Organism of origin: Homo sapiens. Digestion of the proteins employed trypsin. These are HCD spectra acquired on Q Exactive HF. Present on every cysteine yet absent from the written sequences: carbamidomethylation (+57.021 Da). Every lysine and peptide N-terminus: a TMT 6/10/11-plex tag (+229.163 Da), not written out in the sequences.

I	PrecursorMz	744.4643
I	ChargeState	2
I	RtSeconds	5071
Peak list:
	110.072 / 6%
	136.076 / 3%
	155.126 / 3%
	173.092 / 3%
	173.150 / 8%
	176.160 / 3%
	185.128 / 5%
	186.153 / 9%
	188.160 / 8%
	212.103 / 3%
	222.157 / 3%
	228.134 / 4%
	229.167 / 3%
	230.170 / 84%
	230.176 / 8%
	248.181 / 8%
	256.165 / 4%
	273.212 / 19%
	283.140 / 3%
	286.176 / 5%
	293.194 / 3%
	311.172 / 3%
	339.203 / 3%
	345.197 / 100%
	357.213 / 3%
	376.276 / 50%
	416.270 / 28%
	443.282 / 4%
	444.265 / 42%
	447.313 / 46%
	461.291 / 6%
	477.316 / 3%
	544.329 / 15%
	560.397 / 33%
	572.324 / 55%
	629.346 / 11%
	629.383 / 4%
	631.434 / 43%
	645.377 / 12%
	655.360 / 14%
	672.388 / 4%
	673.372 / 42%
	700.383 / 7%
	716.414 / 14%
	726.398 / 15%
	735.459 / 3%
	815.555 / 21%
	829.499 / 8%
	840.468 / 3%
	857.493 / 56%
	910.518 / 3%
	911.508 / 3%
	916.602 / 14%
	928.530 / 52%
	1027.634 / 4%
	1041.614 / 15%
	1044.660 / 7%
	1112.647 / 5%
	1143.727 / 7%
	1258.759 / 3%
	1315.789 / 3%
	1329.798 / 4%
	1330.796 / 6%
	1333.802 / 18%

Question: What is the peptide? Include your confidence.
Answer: DVQTALALAK (0.99)

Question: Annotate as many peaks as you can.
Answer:
173.09 → internal-TA
185.13 → internal-AL
228.13 → internal-VQ
230.17 → whole tag
256.17 → internal-ALA
286.18 → internal-TAL
345.20 → b1+
357.21 → internal-TALA
376.28 → y1+
416.27 → a2+
444.27 → b2+
447.31 → y2+
544.33 → a3+
560.40 → y3+
572.32 → b3+
631.43 → y4+
645.38 → a4+
655.36 → b4-H2O+
673.37 → b4+
726.40 → b5-H2O+
735.46 → p-H2O++
815.56 → y6+
829.50 → a6+
840.47 → b6-NH3+
857.49 → b6+
910.52 → b7-H2O+
911.51 → b7-NH3+
916.60 → y7+
928.53 → b7+
1027.63 → y8-NH3+
1041.61 → b8+
1044.66 → y8+
1112.65 → b9+
1143.73 → y9+

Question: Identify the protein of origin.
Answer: 3-hydroxyacyl-CoA dehydrogenase type-2 (HSD17B10, Q99714), residues 70 to 79.

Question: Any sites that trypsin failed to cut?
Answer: None were missed.